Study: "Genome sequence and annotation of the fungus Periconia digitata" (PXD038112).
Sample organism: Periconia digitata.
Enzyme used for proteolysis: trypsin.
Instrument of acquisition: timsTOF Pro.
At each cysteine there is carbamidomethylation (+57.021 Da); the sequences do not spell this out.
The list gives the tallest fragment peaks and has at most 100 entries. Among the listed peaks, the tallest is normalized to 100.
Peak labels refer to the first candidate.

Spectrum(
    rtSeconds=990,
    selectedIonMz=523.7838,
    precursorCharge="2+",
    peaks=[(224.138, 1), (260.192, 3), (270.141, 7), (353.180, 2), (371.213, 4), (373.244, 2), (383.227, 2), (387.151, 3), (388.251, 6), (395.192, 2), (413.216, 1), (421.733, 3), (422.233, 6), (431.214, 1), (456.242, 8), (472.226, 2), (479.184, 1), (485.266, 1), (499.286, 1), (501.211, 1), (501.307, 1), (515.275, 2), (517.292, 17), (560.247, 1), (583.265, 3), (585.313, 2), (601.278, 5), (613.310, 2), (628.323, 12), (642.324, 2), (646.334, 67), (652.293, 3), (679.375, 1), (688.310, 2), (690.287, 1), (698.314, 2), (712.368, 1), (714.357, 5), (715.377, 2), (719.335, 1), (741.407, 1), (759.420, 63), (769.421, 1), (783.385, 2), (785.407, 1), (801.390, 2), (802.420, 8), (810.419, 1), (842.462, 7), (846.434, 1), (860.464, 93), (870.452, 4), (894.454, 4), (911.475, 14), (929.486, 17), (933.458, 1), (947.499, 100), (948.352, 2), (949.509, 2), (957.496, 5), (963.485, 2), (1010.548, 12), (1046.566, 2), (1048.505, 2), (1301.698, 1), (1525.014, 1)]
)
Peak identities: 947.499 (y8) | 860.464 (y7) | 646.334 (y5) | 759.420 (y6) | 929.486 (y8-18) | 517.292 (y4) | 628.323 (y5-18) | 270.141 (b3-18) | 388.251 (y3) | 260.192 (y2) | 421.733 (y7-18^2+) | 1046.566 (precursor) | 515.275 (precursor-17^2+) | 383.227 (b4-18) | 499.286 (y4-18) | 741.407 (y6-18)
Putative IDs:
  VSTLEEQLK, probability 0.99
Modifications: none | Chemical formula: C45H79N11O17 | Protein match: Uncharacterized protein (PDIGIT_LOCUS7175, A0A9W4UFV2) | Neutral mass: 1045.553 Da | Residues whose order the peaks leave open: L8-K9